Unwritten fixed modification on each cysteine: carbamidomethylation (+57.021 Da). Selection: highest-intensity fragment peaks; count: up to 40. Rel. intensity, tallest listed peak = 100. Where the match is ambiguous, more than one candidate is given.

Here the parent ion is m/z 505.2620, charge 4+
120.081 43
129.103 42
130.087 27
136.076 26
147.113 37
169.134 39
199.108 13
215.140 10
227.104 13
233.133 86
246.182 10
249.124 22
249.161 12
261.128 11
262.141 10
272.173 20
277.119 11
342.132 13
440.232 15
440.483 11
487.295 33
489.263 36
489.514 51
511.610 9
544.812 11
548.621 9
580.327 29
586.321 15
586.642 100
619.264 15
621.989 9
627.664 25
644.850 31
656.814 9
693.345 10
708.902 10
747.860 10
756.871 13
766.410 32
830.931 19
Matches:
* M[Oxidation]LPEDKEADSLRGNISVK (99%)
Modified residues: oxidation on M1 | Chemical formula: C84H144N24O31S | Intensity explained: 68% | Backbone bonds with an ion: 10 of 17 | Source protein: Cyclin-dependent kinase 13 (CDK13, Q14004) | Taxon: Homo sapiens
Assigned peaks: 147.113 [y(1)], 246.182 [y(2)], 487.295 [y(9) 2+], 544.812 [y(10) 2+], 580.327 [y(11) 2+], 644.850 [y(12) 2+], 708.902 [y(13) 2+], 766.410 [y(14) 2+], 830.931 [y(15) 2+], 586.642 [y(16) 3+], 440.232 [y(16) 4+], 261.128 [b(2)], 129.103 [y(1)-H2O], 130.087 [y(1)-NH3], 215.140 [y(4)-NH3 2+], 233.133 [a(2)], 489.263 [precursor-CH4SO 4+], 199.108 [internal PE-CO], 227.104 [internal PE], 342.132 [internal PED], 440.483 [y(16) 4+ iso1], 489.514 [precursor-CH4SO 4+ iso1]

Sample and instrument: The sample was prepared from Homo sapiens. The fragmentation method was HCD.